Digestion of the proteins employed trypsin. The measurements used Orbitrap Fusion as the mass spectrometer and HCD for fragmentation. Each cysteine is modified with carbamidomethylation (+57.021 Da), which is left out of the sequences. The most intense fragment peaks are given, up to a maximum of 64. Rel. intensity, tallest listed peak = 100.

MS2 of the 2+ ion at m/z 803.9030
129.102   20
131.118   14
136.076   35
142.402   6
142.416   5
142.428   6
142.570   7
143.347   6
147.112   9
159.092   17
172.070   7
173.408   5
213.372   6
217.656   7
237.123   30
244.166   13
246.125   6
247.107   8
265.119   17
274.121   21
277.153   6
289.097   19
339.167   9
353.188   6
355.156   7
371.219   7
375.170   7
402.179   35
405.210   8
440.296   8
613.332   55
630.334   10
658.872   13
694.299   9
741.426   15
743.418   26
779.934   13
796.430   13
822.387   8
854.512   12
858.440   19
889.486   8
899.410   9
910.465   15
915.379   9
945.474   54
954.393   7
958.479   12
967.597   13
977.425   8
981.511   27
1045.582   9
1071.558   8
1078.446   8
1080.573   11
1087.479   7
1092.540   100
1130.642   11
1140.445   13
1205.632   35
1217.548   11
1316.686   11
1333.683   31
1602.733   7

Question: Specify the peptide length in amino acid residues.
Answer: 13 residues long.

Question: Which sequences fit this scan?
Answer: {"LCQIFSDLNATYR(+6)": "99%"}

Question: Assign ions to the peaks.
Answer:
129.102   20 n/a
131.118   14 n/a
136.076   35 imm Y
142.402   6 n/a
142.416   5 n/a
142.428   6 n/a
142.570   7 n/a
143.347   6 n/a
147.112   9 n/a
159.092   17 n/a
172.070   7 n/a
173.408   5 n/a
213.372   6 n/a
217.656   7 n/a
237.123   30 n/a
244.166   13 n/a
246.125   6 a(2)
247.107   8 n/a
265.119   17 n/a
274.121   21 b(2)
277.153   6 n/a
289.097   19 n/a
339.167   9 n/a
353.188   6 n/a
355.156   7 n/a
371.219   7 n/a
375.170   7 n/a
402.179   35 b(3)
405.210   8 n/a
440.296   8 n/a
613.332   55 n/a
630.334   10 y(5)
658.872   13 n/a
694.299   9 n/a
741.426   15 n/a
743.418   26 y(6)
779.934   13 n/a
796.430   13 n/a
822.387   8 n/a
854.512   12 n/a
858.440   19 y(7)
889.486   8 n/a
899.410   9 n/a
910.465   15 n/a
915.379   9 n/a
945.474   54 y(8)
954.393   7 n/a
958.479   12 n/a
967.597   13 n/a
977.425   8 n/a
981.511   27 n/a
1045.582   9 n/a
1071.558   8 n/a
1078.446   8 n/a
1080.573   11 n/a
1087.479   7 n/a
1092.540   100 y(9)
1130.642   11 n/a
1140.445   13 n/a
1205.632   35 y(10)
1217.548   11 n/a
1316.686   11 n/a
1333.683   31 y(11)
1602.733   7 n/a